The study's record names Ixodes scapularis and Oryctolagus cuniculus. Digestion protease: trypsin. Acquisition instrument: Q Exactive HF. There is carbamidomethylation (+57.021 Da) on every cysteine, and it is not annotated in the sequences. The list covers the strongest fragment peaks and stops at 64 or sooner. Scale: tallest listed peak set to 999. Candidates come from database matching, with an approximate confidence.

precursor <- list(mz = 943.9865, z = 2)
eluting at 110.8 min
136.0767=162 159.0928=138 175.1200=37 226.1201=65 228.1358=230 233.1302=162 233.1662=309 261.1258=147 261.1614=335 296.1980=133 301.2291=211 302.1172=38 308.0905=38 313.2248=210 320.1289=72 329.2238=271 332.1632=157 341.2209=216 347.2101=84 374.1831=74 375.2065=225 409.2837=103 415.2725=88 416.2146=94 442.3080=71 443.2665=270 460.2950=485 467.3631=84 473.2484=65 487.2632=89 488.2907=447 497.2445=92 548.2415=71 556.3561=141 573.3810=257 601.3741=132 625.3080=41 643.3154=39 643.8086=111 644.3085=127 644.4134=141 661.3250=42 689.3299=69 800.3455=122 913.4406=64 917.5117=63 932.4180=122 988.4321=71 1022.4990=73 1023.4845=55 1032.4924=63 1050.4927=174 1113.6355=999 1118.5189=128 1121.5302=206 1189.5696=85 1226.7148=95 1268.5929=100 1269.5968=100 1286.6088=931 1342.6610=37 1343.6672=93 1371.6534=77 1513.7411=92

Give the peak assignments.
int. LGG	228.1358
a2	233.1662
b2	261.1614
int. LGGL	341.2209
y3	374.1831
int. FLGG	375.2065
a5	460.2950
b5	488.2907
a6	573.3810
b6	601.3741
y12++	643.8086
y12++ isotope	644.3085
y6	689.3299
y8	932.4180
y10	1118.5189
y12-H2O	1268.5929
y12-H2O isotope	1269.5968
y12	1286.6088
y15	1513.7411

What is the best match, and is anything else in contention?
IFLGGLPASVNESDLHAF
Assignment confidence: fairly high

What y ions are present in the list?
y3, y6, y8, y10, y12 and y15.